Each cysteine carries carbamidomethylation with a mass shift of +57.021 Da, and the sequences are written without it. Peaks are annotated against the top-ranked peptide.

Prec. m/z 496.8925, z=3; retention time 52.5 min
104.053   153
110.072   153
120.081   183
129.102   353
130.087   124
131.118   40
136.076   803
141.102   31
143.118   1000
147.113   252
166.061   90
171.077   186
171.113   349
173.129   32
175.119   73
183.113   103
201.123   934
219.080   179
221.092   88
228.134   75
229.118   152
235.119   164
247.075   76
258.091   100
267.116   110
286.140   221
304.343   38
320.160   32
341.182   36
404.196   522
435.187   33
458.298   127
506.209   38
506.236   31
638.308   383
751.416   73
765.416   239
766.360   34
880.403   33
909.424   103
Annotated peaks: {"y(1) +K": 147.113, "y(3) +PC": 404.196, "y(5) +PH": 638.308, "y(8) +GVD": 909.424, "b(2) +GL": 171.113, "b(3) +D": 286.140, "y(1)-18": 129.102, "y(1)-17": 130.087, "a(2)": 143.118, "int LD-28": 201.123, "int DM-28": 219.080, "int YG": 221.092, "int LD": 229.118, "int PH": 235.119, "int DM": 247.075, "int PC": 258.091, "int YGV": 320.160, "int YGVD": 435.187, "imm M": 104.053, "imm H": 110.072, "imm Y": 136.076}
Best match: GLDMYGVDPHPCK (confident)
PTMs: only the fixed ones
Chemical formula: C64H97N17O20S2
Calculated mass: 1487.6537 Da
Error: +1.3 ppm
Share of listed intensity explained: 80%
Backbone bonds with an ion: 6 of 12
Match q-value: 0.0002
Neutral mass: 1487.656 Da

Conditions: Protease used: trypsin. For these measurements the instrument was Q Exactive.